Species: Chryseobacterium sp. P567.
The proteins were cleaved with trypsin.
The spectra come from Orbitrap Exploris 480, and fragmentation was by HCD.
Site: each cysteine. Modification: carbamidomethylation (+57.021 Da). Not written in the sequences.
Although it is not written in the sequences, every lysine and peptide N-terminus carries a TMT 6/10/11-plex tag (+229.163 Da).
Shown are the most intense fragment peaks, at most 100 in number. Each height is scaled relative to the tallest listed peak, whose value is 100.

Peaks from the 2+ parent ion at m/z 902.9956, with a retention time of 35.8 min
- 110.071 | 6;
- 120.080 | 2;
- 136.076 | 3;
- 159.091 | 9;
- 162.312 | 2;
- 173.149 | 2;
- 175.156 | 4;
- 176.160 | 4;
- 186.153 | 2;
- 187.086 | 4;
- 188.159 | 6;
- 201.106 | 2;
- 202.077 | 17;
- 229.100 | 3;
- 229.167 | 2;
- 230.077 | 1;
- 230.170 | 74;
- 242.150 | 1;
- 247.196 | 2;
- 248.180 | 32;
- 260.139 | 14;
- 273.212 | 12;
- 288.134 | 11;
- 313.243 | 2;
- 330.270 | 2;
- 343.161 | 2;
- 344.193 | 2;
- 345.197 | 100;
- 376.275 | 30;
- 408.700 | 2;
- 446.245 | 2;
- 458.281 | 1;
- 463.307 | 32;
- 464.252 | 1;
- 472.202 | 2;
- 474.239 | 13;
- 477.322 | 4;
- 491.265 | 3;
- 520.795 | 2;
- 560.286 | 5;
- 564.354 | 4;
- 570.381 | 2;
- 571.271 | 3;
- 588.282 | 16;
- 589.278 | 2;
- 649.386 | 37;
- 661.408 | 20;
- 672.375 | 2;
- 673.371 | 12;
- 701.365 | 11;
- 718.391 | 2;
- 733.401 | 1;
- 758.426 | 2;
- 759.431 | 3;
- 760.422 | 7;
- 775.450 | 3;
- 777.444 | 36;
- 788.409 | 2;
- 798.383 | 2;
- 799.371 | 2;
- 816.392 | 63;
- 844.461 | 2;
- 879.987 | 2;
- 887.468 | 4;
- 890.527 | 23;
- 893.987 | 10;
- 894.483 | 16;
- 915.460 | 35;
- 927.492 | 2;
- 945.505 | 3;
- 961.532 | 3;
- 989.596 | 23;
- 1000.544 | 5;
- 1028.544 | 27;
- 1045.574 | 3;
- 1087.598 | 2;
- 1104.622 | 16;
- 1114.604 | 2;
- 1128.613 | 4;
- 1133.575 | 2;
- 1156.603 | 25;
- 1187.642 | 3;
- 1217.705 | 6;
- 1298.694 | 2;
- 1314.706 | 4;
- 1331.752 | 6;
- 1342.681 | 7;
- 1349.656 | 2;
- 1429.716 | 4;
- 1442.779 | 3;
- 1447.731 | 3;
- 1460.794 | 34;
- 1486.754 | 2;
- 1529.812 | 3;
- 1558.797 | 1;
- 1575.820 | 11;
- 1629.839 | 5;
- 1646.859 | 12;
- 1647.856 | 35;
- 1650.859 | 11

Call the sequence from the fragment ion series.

Precursor at m/z 902.9956 and 2+, hence neutral mass 1803.977 Da.

The y ladder begins at 19.018 (water plus a proton) and is read from the C-terminus:
y1 376.275: +357.257 = K(+229.16)
y2 463.307: +87.032 = S
y3 649.386: +186.079 = W
y4 777.444: +128.058 = Q
y5 890.527: +113.083 = L/I
y6 989.596: +99.069 = V
y7 1104.622: +115.026 = D
y8 1217.705: +113.083 = L/I
y9 1331.752: +114.047 = N
y10 1460.794: +129.042 = E
Gap from the last y ion to MH+: 344.19 = tentatively D, after taking off the terminal +229.16

The b ladder begins at 1.007 (a proton) and is read from the N-terminus:
b1 345.197: +344.190 = tentatively D, after taking off the terminal +229.16
b2 474.239: +129.042 = E
b3 588.282: +114.043 = N
b4 701.365: +113.083 = L/I
b5 816.392: +115.027 = D
b6 915.460: +99.068 = V
b7 1028.544: +113.084 = L/I
b8 1156.603: +128.059 = Q
b9 1342.681: +186.078 = W
b10 1429.716: +87.035 = S
Beyond the last b ion, up to the whole peptide (MH+, less water): 357.26 = K(+229.16)

These singly charged ions give only part of the sequence: [gap 344.190]ENLDVLQWSK. Any L could be I.

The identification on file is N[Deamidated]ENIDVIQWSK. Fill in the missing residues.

Gap 344.190 -> [TMT6plex]-N[Deamidated] (344.190)
Its calculated mass is 1803.977 Da, and the precursor gives 1803.977.

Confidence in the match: firm, 99%
Ions assigned: 345.197 b1, 230.170 tag ion, 816.392 b5, 649.386 y3, 777.444 y4, 915.460 b6, 1460.794 y10, 463.307 y2, 376.275 y1, 1028.544 b7, 1156.603 b8, 989.596 y6, 890.527 y5, 1104.622 y7, 588.282 b3, 894.483 precursor-NH3²⁺, 474.239 b2, 673.371 a4, 701.365 b4, 893.987 precursor-H2O²⁺, 159.091 Imm-W, 1342.681 b9, 760.422 y4-NH3, 1331.752 y9, 1217.705 y8, 560.286 a3, 1000.544 a7, 1429.716 b10, 1128.613 a8, 887.468 a6, 1442.779 y10-H2O, 759.431 y4-H2O, 446.245 a2, 1087.598 y7-NH3, 343.161 internal NID, 798.383 b5-H2O, 472.202 internal ENID, 799.371 b5-NH3, 242.150 internal IQ